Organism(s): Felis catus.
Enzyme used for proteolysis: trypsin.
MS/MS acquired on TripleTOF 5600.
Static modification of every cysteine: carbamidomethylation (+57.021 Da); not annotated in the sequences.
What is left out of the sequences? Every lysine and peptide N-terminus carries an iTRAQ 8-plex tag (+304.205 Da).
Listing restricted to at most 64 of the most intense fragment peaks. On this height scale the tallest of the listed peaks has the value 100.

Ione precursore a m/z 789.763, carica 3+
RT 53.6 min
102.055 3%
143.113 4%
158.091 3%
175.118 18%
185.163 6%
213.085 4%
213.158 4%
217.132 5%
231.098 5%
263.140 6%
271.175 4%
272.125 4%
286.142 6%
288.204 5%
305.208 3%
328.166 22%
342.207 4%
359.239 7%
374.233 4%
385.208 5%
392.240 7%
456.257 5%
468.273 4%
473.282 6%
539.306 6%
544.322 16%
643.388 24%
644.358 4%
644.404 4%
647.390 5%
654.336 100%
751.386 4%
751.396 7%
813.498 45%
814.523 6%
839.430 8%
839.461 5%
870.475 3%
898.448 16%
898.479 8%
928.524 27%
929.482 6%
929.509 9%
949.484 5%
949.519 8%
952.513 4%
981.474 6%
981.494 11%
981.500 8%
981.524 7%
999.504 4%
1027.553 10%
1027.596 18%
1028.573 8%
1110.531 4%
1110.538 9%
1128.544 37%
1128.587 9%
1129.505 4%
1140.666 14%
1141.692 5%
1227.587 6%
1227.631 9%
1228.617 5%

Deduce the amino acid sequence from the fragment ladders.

The uncharged mass of the precursor at m/z 789.763 (3+) is 2366.267 Da.

We read the y series from the C-terminus, starting from water plus a proton (19.018):
y1 175.118: +156.100 = R
y2 288.204: +113.086 = L/I
y3 359.239: +71.035 = A
y4 473.282: +114.043 = N
y5 544.322: +71.040 = A
y6 643.388: +99.066 = V
y8 813.498: +170.110 = a gap, perhaps A + V, or G + L/I
y9 928.524: +115.026 = D
y10 1027.596: +99.072 = V
y11 1140.666: +113.070 = L/I
Whole peptide (MH+) minus the last y ion: 1226.61 = a gap, not read here

The b series goes from the N-terminus, and its starting value is a proton (1.007):
b1 392.240: +391.233 = S with the terminal +304.21
b2 539.306: +147.066 = F
b3 654.336: +115.030 = D
b4 751.396: +97.060 = P
b5 898.448: +147.052 = F
b6 999.504: +101.056 = T
b7 1128.544: +129.040 = E
b8 1227.631: +99.087 = V

The steps fix SFDPFTEVLVD[170.110 Da]VANALR, where a mass stands for residues that they leave open. Leu and Ile weigh the same, so both are written L.

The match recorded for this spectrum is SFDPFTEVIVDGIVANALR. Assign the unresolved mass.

- GI: calculated 170.106, observed 170.110
The whole peptide comes to 2366.279 Da, against 2366.267 measured.

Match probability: 99%
Peak identities: 102.055 is immonium E; 158.091 is y1-NH3; 175.118 is y1; 185.163 is internal-VI-CO; 213.085 is internal-DP; 213.158 is internal-VI; 231.098 is internal-TE; 271.175 is y2-NH3; 272.125 is internal-VDG; 288.204 is y2; 342.207 is y3-NH3; 359.239 is y3; 385.208 is internal-IVDG; 392.240 is b1; 456.257 is y4-NH3; 473.282 is y4; 539.306 is b2; 544.322 is y5; 643.388 is y6; 654.336 is b3; 751.396 is b4; 813.498 is y8; 898.448 is b5; 928.524 is y9; 981.500 is b6-H2O; 999.504 is b6; 1027.596 is y10; 1110.538 is b7-H2O; 1128.544 is b7; 1140.666 is y11; 1227.631 is b8